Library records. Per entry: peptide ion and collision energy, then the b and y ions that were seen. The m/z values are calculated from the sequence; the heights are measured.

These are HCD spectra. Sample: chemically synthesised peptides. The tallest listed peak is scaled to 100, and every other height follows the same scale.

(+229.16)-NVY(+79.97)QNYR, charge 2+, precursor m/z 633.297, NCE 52
344.213 100 (b1); 443.282 65 (b2); 175.119 63 (y1); 338.182 19 (y2);
686.311 12 (b3); 452.225 6 (y3); 580.284 3 (y4); 814.370 3 (b4)

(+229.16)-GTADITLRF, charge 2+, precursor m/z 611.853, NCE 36
574.303 100 (b4); 649.403 51 (y5); 788.435 36 (b6); 687.387 28 (b5);
529.314 21 (b8^2); 901.519 10 (b7); 166.086 8 (y1); 459.276 6 (b3);
287.192 5 (b1); 835.467 5 (y7); 936.515 5 (y8); 322.187 4 (y2);
388.239 4 (b2); 536.319 4 (y4); 418.237 3 (y7^2); 435.271 3 (y3);
764.430 3 (y6)

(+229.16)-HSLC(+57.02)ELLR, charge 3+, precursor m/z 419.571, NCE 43
367.229 100 (b1); 175.119 66 (y1); 454.261 63 (b2); 184.118 37 (b1^2);
401.287 28 (y3); 690.360 26 (y5); 530.330 20 (y4); 288.203 18 (y2);
227.634 14 (b2^2); 567.345 7 (b3); 284.176 1 (b3^2); 727.376 1 (b4)

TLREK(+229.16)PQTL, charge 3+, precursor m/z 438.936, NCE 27
541.830 100 (b7^2); 429.274 88 (b5^2); 592.353 45 (b8^2); 233.150 22 (y2);
132.102 21 (y1); 550.835 13 (y7^2); 458.261 8 (y4); 215.139 5 (b2);
477.800 5 (b6^2)